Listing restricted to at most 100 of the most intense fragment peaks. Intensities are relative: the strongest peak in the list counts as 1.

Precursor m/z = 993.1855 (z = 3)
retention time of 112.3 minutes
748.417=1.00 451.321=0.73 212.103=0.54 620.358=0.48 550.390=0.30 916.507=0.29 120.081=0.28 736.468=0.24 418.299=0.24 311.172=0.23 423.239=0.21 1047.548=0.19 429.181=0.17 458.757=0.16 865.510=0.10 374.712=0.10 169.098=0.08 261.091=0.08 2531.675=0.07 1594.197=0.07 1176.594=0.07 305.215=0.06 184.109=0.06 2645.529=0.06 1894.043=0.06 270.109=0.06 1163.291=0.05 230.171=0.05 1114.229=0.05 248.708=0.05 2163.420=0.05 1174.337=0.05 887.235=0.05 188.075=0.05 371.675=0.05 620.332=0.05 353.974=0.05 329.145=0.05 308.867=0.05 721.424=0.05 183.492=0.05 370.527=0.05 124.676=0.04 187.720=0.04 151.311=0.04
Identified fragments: 451.321 [y1] | 550.390 [y2] | 736.468 [y3] | 865.510 [y4] | 418.299 [b1] | 620.358 [b3] | 748.417 [b4] | 916.507 [b6] | 1047.548 [b7] | 1176.594 [b8] | 169.098 [int PA] | 184.109 [int PN-CO] | 212.103 [int PN] | 261.091 [int ME] | 311.172 [int PNV] | 429.181 [int PAME] | 120.081 [immonium F] | 305.215 [tag ion]
Best candidate: [+304.2071]-LSDQPAMEASFPNVSSFEWVK[+304.2071]
Reliability: 99%
Modifications: a TMTpro tag on the N-terminus and a TMTpro tag on K21
Calculated mass: 2976.5188 Da
Error: +5.3 ppm
Matched intensity: 75%
Bonds covered: 10 of 20
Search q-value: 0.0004
Protein match: Prolyl endopeptidase-like (Prepl, Q5HZA6)
Protein positions: 188-208
Protein's organism: Rattus norvegicus
Precursor neutral mass: 2976.535 Da
Stretches of unproven order: S2-D3, P5-A6, A9-F17

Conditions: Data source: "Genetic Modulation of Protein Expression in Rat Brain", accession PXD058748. The origin of the sample is Rattus norvegicus. Protease: trypsin. Instrument and fragmentation method: Orbitrap Fusion, HCD.